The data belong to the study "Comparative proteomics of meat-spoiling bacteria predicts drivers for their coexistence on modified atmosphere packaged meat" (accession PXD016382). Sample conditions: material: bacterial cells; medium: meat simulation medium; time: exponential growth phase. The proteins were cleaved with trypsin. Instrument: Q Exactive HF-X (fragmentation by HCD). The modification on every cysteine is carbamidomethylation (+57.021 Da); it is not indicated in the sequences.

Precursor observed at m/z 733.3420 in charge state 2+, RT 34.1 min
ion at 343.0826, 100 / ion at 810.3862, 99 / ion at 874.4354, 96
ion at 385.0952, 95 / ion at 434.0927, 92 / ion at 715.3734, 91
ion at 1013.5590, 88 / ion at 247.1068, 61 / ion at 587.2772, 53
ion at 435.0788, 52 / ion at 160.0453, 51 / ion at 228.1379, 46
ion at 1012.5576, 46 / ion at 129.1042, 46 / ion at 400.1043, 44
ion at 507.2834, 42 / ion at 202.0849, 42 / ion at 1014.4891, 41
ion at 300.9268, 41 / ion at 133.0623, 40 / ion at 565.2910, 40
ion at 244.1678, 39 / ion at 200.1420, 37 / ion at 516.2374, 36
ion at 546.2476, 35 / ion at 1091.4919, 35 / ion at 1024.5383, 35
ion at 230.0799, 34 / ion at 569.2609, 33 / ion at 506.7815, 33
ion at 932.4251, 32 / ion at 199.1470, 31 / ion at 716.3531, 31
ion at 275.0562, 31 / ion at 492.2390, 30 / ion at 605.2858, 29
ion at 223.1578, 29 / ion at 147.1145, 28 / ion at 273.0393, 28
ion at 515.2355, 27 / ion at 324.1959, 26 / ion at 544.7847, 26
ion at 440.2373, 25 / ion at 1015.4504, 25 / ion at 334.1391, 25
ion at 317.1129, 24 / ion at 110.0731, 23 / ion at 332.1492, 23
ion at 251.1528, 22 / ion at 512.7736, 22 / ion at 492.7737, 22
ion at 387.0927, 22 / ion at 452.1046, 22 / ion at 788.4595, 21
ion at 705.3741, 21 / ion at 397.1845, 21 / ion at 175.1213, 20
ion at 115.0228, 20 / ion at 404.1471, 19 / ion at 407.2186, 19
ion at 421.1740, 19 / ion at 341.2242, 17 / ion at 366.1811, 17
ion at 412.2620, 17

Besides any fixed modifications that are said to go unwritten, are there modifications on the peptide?
Yes, this peptide carries oxidation on M8.

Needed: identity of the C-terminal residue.
Asparagine, written N.

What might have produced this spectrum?
QVIASNGM[Oxidation]DLSSNN (prob. 0.98)

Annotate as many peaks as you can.
- 133.0623: y1
- 200.1420: a2
- 228.1379: b2
- 230.0799: y2-NH3
- 247.1068: y2
- 317.1129: y3-NH3
- 324.1959: b3-NH3
- 334.1391: y3
- 341.2242: b3
- 404.1471: y4-NH3
- 412.2620: b4
- 421.1740: y4
- 932.4251: b9

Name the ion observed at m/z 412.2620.
The peak at m/z 412.2620 is b4: the first 4 residues (QVIA), charge 1+.

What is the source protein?
Glycoside hydrolase family 1 protein (RAK27_07755, A0AAW9JTG2, Carnobacterium maltaromaticum), residues 466 to 479.